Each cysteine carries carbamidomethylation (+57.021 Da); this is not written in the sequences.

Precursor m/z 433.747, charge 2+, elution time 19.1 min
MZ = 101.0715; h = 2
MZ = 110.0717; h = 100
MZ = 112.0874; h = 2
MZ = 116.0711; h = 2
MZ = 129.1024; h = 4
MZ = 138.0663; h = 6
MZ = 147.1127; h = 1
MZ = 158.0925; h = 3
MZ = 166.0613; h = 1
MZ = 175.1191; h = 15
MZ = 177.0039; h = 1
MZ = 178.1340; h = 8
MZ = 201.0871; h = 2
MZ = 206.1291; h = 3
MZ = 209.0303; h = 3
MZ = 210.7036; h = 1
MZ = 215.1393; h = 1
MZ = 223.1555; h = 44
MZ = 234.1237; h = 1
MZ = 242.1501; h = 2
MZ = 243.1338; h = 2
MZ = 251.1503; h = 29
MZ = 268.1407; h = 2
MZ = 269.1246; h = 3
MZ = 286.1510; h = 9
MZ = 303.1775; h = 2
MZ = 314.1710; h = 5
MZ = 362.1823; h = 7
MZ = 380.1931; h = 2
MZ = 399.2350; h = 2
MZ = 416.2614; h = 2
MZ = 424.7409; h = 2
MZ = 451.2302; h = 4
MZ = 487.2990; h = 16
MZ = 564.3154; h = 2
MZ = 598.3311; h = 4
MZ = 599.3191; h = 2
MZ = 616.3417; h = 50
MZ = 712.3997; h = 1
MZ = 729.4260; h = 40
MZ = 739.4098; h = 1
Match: HLEAIQR
Est. probability: 99%
Formula: C37H63N13O11
Theoretical neutral mass: 865.4770 Da
Explained intensity: 90%
Cleavages seen: 6 of 6
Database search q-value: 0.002
Precursor neutral mass: 865.479 Da
Residues the ladder does not order: none
Peak labels: 175.1191 [y1], 303.1775 [y2], 416.2614 [y3], 487.2990 [y4], 616.3417 [y5], 729.4260 [y6], 251.1503 [b2], 380.1931 [b3], 451.2302 [b4], 564.3154 [b5], 158.0925 [y1-NH3], 286.1510 [y2-NH3], 399.2350 [y3-NH3], 598.3311 [y5-H2O], 599.3191 [y5-NH3], 712.3997 [y6-NH3], 362.1823 [b3-H2O], 223.1555 [a2], 424.7409 [p-H2O++], 201.0871 [internal EA], 215.1393 [internal LE-CO], 242.1501 [internal IQ], 243.1338 [internal LE], 314.1710 [internal LEA], 101.0715 [Q immonium], 110.0717 [H immonium], 112.0874 [R-NH3 immonium]

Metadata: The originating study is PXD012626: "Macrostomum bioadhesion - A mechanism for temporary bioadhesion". organism=Macrostomum lignano. The sample: strain: DV1. Protein cleavage by trypsin. Acquired on Q Exactive with HCD.